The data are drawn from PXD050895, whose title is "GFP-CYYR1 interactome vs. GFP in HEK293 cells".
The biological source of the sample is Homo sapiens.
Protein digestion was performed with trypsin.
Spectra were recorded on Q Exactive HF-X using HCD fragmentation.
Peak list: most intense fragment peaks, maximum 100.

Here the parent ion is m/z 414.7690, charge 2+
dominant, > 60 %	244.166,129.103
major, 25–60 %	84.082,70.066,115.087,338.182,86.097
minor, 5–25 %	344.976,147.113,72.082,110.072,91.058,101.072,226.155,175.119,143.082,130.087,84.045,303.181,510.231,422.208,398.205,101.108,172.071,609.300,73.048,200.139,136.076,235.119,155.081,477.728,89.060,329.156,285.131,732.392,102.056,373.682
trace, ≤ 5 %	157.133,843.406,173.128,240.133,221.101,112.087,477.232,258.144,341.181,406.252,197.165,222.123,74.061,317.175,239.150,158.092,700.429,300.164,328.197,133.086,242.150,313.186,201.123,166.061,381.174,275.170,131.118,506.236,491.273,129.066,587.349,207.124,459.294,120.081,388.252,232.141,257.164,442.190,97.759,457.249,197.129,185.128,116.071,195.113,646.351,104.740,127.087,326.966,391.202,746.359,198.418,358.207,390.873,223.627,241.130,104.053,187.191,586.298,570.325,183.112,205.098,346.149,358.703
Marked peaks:
imm. Q-NH3	84.045
imm. K-NH3	84.082
imm. L/I	86.097
imm. Q	101.072
a1	101.108
y1-H2O	129.103
y1-NH3	130.087
y1	147.113
y2-NH3	258.144
y2	275.170
y3	388.252
prec-NH3++	406.252
y4	459.294
y5-NH3	570.325
y5	587.349
y6	700.429
Possible peptides:
#1 KIQALQK [0.45]
#2 KLQALQK [0.45]
Neutral mass: 827.523 Da
Looks chimeric with: AAKQPHVGDYR/3 at m/z 414.55, with b2 143.082, y1 175.119, y2 338.182, y4 510.231, y5 609.300, y6 746.359, y7 843.406